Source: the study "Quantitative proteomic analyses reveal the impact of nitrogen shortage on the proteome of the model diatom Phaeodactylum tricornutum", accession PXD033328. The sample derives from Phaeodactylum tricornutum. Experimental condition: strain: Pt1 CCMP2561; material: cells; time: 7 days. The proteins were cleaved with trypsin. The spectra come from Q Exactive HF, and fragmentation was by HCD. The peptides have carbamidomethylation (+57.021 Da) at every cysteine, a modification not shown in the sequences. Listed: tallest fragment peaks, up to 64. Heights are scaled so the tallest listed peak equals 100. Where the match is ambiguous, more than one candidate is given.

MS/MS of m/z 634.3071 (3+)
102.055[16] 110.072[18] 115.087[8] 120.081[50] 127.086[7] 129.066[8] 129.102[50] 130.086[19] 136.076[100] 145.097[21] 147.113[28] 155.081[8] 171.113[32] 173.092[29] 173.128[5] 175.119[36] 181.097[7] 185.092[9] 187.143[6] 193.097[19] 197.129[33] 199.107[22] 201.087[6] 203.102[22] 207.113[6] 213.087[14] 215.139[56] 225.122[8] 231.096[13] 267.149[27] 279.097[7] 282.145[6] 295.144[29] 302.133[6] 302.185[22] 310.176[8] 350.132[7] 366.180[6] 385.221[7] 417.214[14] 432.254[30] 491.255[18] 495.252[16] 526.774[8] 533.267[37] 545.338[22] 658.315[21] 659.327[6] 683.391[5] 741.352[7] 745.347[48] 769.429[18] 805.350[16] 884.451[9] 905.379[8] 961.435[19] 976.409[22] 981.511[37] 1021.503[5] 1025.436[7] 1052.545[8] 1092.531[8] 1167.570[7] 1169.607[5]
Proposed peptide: TPTEAAYDAPDSHISVAR
ID confidence: secure, 99%
Mods: none
Formula: C81H125N23O30
Monoisotopic mass: 1899.8963 Da
Intensity explained: 35%
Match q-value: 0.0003
Protein match: Cystathionine beta-synthase (Cbs, B7G0B1)
Residues: 117-134
Protein's organism: Phaeodactylum tricornutum
Neutral mass: 1899.899 Da
Order not shown by the fragments: T1-P2, T3-Y7, S12-H13, S15-A17
Fragment assignments:
102.055: E immonium
110.072: H immonium
136.076: Y immonium
171.113: a2
175.119: y1
181.097: b2-H2O
199.107: b2
282.145: b3-H2O
302.133: internal TEA
350.132: internal AYD
385.221: y7^2
432.254: y4
491.255: y9^2
526.774: y10^2
545.338: y5
769.429: y7
884.451: y8
981.511: y9
1052.545: y10
1167.570: y11
Likely also present: EIGYM(ox)YGQYK, charge 2, m/z 634.28; its peaks: y1 147.113, y2 310.176, y4 495.252, y5 658.315, y6 805.350, y8 1025.436